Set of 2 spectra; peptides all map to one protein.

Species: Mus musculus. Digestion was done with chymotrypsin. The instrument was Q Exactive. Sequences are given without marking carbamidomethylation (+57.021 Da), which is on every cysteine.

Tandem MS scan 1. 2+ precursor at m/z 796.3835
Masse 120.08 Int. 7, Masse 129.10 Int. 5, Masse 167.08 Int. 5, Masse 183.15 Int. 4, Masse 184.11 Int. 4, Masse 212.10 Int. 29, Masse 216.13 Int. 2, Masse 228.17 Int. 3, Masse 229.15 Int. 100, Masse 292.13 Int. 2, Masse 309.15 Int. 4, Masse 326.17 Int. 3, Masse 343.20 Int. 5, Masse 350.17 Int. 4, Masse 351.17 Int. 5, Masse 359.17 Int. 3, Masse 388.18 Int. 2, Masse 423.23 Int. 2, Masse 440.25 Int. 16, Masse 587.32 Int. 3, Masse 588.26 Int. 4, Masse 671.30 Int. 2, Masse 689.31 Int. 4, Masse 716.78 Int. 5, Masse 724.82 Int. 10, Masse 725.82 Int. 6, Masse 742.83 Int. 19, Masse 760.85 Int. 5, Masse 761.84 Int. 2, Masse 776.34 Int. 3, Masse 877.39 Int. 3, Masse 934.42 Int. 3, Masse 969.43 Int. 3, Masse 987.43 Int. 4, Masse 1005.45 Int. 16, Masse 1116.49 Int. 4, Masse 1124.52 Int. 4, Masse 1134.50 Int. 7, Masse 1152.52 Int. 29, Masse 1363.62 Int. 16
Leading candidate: SKGDEATSTGAFPNPL
Probability correct: 0.99
Ion assignments: 120.08 -> immonium F | 184.11 -> int(PN-CO) | 212.10 -> int(PN) | 216.13 -> b2 | 229.15 -> y2 | 326.17 -> y3-NH3 | 343.20 -> y3 | 359.17 -> int(FPN) | 388.18 -> b4 | 423.23 -> y4-NH3 | 440.25 -> y4 | 587.32 -> y5 | 588.26 -> b6 | 671.30 -> b7-H2O | 689.31 -> b7 | 776.34 -> b8 | 877.39 -> b9 | 934.42 -> b10 | 987.43 -> b11-H2O | 1005.45 -> b11 | 1124.52 -> a12 | 1134.50 -> b12-H2O | 1152.52 -> b12 | 1363.62 -> b14

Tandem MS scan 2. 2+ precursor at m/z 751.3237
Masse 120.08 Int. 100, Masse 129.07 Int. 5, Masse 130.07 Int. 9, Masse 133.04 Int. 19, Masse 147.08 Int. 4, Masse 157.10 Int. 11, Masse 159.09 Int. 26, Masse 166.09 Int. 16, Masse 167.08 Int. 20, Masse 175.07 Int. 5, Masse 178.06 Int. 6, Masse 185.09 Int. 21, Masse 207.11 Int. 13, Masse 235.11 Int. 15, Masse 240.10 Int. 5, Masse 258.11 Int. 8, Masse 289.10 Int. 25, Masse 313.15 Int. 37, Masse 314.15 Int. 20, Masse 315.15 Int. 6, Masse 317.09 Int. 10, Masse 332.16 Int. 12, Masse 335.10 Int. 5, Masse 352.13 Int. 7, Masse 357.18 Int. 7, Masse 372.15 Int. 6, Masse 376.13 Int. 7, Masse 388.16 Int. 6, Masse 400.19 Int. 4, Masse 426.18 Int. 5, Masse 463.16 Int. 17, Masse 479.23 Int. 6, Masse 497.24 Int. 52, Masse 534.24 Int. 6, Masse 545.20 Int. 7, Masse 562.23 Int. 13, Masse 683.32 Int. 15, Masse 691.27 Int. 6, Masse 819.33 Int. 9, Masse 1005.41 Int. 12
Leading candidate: SSCQVEQWPSFF
Probability correct: 0.99
Ion assignments: 120.08 -> immonium F | 133.04 -> immonium C(cam) | 147.08 -> a2 | 157.10 -> int(PS-CO) | 159.09 -> immonium W | 166.09 -> y1 | 167.08 -> int(PS-H2O) | 175.07 -> b2 | 185.09 -> int(PS) | 207.11 -> int(SF-CO) | 235.11 -> int(SF) | 240.10 -> int(EQ-H2O) | 258.11 -> int(EQ) | 289.10 -> int(CQ) | 313.15 -> y2 | 314.15 -> int(PSF-H2O) | 315.15 -> int(QW) | 317.09 -> b3-H2O | 332.16 -> int(PSF) | 335.10 -> b3 | 357.18 -> int(QVE) | 376.13 -> int(SCQ) | 388.16 -> int(CQV) | 400.19 -> y3 | 463.16 -> b4 | 479.23 -> y4-H2O | 497.24 -> y4 | 534.24 -> a5 | 545.20 -> b5-NH3 | 562.23 -> b5 | 683.32 -> y5 | 691.27 -> b6 | 819.33 -> b7 | 1005.41 -> b8

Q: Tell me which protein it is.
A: Uncharacterized protein C17orf78 homolog (Gm11437, Q5QR91).

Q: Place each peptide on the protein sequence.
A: SSCQVEQWPSFF (24-35), SKGDEATSTGAFPNPL (166-181).

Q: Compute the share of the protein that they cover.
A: A total of 28 of 290 residues (10%).